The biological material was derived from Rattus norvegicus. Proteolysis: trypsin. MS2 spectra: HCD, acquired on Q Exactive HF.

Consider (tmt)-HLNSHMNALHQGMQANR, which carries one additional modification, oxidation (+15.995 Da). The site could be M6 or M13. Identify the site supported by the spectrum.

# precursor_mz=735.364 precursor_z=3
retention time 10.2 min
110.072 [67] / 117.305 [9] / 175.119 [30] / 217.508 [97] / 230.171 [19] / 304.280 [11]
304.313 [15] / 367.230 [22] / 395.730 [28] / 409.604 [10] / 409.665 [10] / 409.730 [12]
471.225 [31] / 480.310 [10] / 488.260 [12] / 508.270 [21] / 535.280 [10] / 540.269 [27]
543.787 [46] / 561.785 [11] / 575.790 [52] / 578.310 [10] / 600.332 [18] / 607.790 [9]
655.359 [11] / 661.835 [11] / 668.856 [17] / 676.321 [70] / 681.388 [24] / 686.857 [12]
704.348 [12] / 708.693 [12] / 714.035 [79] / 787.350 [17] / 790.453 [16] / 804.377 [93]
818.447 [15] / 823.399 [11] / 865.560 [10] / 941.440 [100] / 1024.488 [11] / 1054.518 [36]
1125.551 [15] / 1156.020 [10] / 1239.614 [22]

Answer: M6 ((tmt)-HLNSHM(ox)NALHQGMQANR). Evidence: y6 at 676.321, y7 at 804.377 and y8 at 941.440. Fits M6. Does not fit M13.

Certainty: confident
Annotation: 175.12 [y1], 488.26 [y4], 676.32 [y6], 804.38 [y7], 941.44 [y8], 471.23 [y8(2+)], 1054.52 [y9], 1125.55 [y10], 1239.61 [y11], 367.23 [b1], 480.31 [b2], 681.39 [b4], 818.45 [b5], 409.73 [b5(2+)], 540.27 [b7(2+)], 575.79 [b8(2+)], 787.35 [y7-17], 790.45 [a5], 714.04 [precursor-64(3+)], 110.07 [imm(H)], 230.17 [cleaved tag]